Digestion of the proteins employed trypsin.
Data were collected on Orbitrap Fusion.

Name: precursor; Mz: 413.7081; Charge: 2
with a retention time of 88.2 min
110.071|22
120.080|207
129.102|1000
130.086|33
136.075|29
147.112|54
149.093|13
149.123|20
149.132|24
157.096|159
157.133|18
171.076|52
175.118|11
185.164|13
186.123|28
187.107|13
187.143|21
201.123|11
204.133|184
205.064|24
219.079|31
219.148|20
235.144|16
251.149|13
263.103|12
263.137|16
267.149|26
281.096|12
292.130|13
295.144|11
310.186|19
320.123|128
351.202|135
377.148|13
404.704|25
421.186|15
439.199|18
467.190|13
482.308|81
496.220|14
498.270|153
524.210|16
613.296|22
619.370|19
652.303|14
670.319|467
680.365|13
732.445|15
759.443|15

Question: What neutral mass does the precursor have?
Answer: Mass (neutral) 825.402 Da, computed as (m/z − 1.00728) × 2.

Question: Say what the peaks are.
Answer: y1 +K = 147.112, y2 +G = 204.133, y3 +F = 351.202, y4 +F = 498.270, y5 +D = 613.296, y6 +G = 670.319, b2 +GV = 157.096, y1-NH3 = 130.086, y2-NH3 = 187.107, y6-H2O = 652.303, a2 = 129.102, a3 = 186.123, precursor-H2O(2+) = 404.704, internal DF = 263.103, internal FF-CO = 267.149, internal FF = 295.144, internal GDF = 320.123, internal GDFF = 467.190, imm. F = 120.080

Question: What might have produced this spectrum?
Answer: GVGDFFGK (0.99)